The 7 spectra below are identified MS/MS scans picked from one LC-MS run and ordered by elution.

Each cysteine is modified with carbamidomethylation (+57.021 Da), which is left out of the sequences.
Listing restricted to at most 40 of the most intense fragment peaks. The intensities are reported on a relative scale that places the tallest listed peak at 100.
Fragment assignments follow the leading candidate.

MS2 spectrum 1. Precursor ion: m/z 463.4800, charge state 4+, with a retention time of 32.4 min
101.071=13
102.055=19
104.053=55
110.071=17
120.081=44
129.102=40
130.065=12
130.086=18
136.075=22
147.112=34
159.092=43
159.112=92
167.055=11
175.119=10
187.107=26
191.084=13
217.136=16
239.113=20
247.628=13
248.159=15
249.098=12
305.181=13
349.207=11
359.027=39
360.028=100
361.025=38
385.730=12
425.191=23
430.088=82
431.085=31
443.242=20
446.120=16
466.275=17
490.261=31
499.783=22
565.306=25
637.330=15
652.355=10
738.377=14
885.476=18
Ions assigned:
102.055	immonium E
104.053	immonium M
110.071	immonium H
129.102	y1-H2O
130.086	y1-NH3
147.112	y1
159.112	a2
187.107	b2
248.159	y2
349.207	y3
385.730	y7 2+
443.242	y8 2+
466.275	internal HKVT
499.783	y9 2+
565.306	y10 2+
885.476	y8
Assignment: SVMSSTEMIN[Deamidated]GHKVTTK
Assignment confidence: high, 99%
Other contenders: nothing close
Monoisotopic mass: 1849.8914 Da
Bond coverage: 8 of 16
Species: Homo sapiens
Precursor neutral mass: 1849.891 Da
Order taken from the database: S1-V2, M3-E7, G11-V14

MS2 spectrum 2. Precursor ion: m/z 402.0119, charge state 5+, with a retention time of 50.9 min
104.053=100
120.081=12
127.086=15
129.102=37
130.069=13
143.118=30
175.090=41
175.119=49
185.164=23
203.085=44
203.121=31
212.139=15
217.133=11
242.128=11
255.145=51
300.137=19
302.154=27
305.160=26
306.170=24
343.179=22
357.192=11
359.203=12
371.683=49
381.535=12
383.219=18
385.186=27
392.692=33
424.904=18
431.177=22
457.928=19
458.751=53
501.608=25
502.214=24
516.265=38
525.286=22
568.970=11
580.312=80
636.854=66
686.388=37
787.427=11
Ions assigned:
104.053	immonium M
175.090	a2
175.119	y1
203.085	b2
302.154	b3
306.170	y7 3+
424.904	y10 3+
457.928	y11 3+
458.751	y7 2+
501.608	y12 3+
516.265	y8 2+
525.286	y13 3+
568.970	y14 3+
580.312	y9 2+
636.854	y10 2+
686.388	y11 2+
787.427	y13 2+
Assignment: MAVMAMVIKDDRLNKDR
Assignment confidence: high, 99%
Other contenders: nothing close
Monoisotopic mass: 2005.0271 Da
Bond coverage: 10 of 16
Species: Homo sapiens
Precursor neutral mass: 2005.023 Da
Order taken from the database: M1-A2, D11-D16

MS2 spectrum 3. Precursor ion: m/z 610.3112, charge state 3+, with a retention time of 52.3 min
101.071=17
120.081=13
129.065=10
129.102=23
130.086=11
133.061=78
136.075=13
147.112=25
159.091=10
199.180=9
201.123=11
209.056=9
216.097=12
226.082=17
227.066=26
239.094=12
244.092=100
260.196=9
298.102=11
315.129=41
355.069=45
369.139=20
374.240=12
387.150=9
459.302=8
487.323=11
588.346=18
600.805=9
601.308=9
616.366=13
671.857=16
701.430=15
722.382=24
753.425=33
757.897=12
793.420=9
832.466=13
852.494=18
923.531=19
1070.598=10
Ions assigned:
101.071	immonium Q
120.081	immonium F
129.102	y1-H2O
130.086	y1-NH3
147.112	y1
216.097	a2
226.082	b2-H2O
227.066	b2-NH3
244.092	b2
260.196	y2
298.102	b3-NH3
315.129	b3
369.139	b4-NH3
374.240	y3
487.323	y4
616.366	y5
671.857	y12 2+
722.382	y13 2+
753.425	y6
757.897	y14 2+
793.420	y15 2+
852.494	y7
923.531	y8
1070.598	y9
Assignment: DQAATGTNFAVHEINIK
Assignment confidence: high, 99%
Other contenders: nothing close
Monoisotopic mass: 1827.9115 Da
Bond coverage: 13 of 16
Species: Homo sapiens
Precursor neutral mass: 1827.912 Da
Order taken from the database: D1-Q2, G6-N8

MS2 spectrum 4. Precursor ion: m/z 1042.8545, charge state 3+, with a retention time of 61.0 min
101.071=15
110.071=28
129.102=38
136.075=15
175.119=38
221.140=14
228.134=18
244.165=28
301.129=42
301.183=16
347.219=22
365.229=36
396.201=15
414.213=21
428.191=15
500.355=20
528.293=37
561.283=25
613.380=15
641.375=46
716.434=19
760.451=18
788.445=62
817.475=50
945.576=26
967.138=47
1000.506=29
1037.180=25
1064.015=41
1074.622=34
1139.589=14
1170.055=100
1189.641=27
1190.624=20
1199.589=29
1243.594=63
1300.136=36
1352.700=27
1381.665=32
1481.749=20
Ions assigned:
110.071	immonium H
136.075	immonium Y
175.119	y1
301.129	internal HY
347.219	b3-H2O
365.229	b3
414.213	internal HYL
500.355	y4
528.293	b4
561.283	internal HYLF
613.380	a5
641.375	b5
716.434	y6
760.451	a6
788.445	b6
817.475	y7
945.576	y8
1037.180	parent-NH3 3+
1064.015	y18 2+
1074.622	y9
1170.055	y20 2+
1189.641	y10
1243.594	y21 2+
1300.136	y22 2+
1352.700	y11
1381.665	y23 2+
1481.749	y12
Assignment: KVHYLFPDGKEMAEEYDEKTSELLVR
Assignment confidence: high, 99%
Other contenders: nothing close
Monoisotopic mass: 3125.5380 Da
Bond coverage: 14 of 25
Species: Homo sapiens
Precursor neutral mass: 3125.542 Da
Order taken from the database: K1-H3, P7-D8, G9-E14, S21-E22, L23-V25

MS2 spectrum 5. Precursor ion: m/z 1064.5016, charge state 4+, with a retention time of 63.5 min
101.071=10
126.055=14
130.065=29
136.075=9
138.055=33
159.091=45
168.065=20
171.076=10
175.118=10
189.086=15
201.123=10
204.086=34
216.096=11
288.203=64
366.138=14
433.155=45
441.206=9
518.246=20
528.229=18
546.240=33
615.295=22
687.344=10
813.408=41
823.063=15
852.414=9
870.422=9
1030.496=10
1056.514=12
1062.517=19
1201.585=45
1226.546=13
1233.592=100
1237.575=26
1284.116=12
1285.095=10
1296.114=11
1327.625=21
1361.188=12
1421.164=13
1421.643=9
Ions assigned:
101.071	immonium Q
159.091	immonium W
171.076	b2-H2O
175.118	y1
189.086	b2
201.123	internal LS
216.096	internal SQ
288.203	y2
433.155	b4
441.206	internal PGSQA
518.246	a5
528.229	b5-H2O
546.240	b5
615.295	y11 2+
813.408	y7
1062.517	y19 2+
1201.585	y23-CH4SO 2+
1233.592	y23 2+
1284.116	y24 2+
1327.625	y25 2+
Assignment: STEDLPGSQATLSQWSTPGSTPSRWPSPSPTAM[Oxidation]PSPEDLR
Assignment confidence: fairly high, 90%
Other contenders: nothing close
Monoisotopic mass: 4253.9811 Da
Bond coverage: 11 of 39
Species: Homo sapiens
Precursor neutral mass: 4253.977 Da
Order taken from the database: S1-T2, E3-D4, P6-W15, P18-T21, P22-S29, P30-M33, P34-D38

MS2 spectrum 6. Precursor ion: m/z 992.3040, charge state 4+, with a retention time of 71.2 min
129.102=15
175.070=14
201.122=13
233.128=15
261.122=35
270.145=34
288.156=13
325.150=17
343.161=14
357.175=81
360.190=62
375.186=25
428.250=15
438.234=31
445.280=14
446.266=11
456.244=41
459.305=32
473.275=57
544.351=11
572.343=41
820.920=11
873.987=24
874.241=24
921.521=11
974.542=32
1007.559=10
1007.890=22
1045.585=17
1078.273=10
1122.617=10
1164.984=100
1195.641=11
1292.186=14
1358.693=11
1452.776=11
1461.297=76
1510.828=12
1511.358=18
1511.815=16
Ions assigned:
129.102	y1-H2O
175.070	b2
201.122	internal SL
233.128	internal PY-CO
261.122	internal PY
270.145	b3-H2O
288.156	b3
357.175	b4-H2O
360.190	internal VPY
375.186	b4
428.250	internal EVKA
456.244	b5-H2O
459.305	y4
473.275	internal PYVI
572.343	internal PYVIV
921.521	y8
974.542	y26 3+
1007.559	y27 3+
1007.890	y27 3+ isotope
1045.585	b10
1078.273	y29 3+
1164.984	y31 3+
1195.641	y10
1292.186	y23 2+
1358.693	y11
1452.776	y26-NH3 2+
1461.297	y26 2+
1510.828	y27 2+
Assignment: SSLSVPYVIVPLKTGLQEVEVKAAVYHHFISDGVRK
Assignment confidence: fairly high, 90%
Other contenders: nothing close
Monoisotopic mass: 3965.1779 Da
Bond coverage: 12 of 35
Species: Homo sapiens
Precursor neutral mass: 3965.187 Da
Order taken from the database: P6-Y7, V8-I9, P11-K13, T14-V25, F29-D32, G33-K36

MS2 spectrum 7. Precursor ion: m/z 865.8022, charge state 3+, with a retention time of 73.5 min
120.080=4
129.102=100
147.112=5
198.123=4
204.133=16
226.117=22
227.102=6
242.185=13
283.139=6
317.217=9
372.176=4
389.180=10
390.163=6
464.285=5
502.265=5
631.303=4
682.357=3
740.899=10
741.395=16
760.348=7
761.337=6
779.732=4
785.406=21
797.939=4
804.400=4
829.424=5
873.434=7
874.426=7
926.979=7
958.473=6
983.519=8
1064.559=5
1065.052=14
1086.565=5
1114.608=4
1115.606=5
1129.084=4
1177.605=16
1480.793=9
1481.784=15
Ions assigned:
120.080	immonium F
129.102	y1-H2O
147.112	y1
204.133	y2
242.185	b2
283.139	internal PGQ
317.217	y3
372.176	internal LEE
389.180	internal PQY
464.285	y4
502.265	internal PQYL
631.303	internal PQYLE
682.357	y6
741.395	y13 2+
760.348	internal PQYLEE
785.406	y20 3+
797.939	y14 2+
829.424	y7
926.979	y16 2+
958.473	y8
983.519	y17 2+
1065.052	y18 2+
1086.565	y9
1114.608	b9
1115.606	b9 isotope
1129.084	y19 2+
1177.605	y20 2+
1481.784	y13
Assignment: LKPQYLEELPGQLKQ[Deamidated]FSMFLGK
Assignment confidence: high, 99%
Other contenders: nothing close
Monoisotopic mass: 2594.3818 Da
Bond coverage: 15 of 21
Species: Homo sapiens
Precursor neutral mass: 2594.385 Da
Order taken from the database: L1-K2, P10-L13, S17-M18

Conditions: The origin of the sample is Homo sapiens. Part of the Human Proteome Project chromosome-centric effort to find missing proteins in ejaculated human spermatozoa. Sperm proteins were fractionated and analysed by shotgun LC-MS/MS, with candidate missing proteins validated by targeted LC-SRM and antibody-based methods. Recorded for this sample: material: ejaculated spermatozoa. The digestion used trypsin. The spectra were recorded with HCD fragmentation.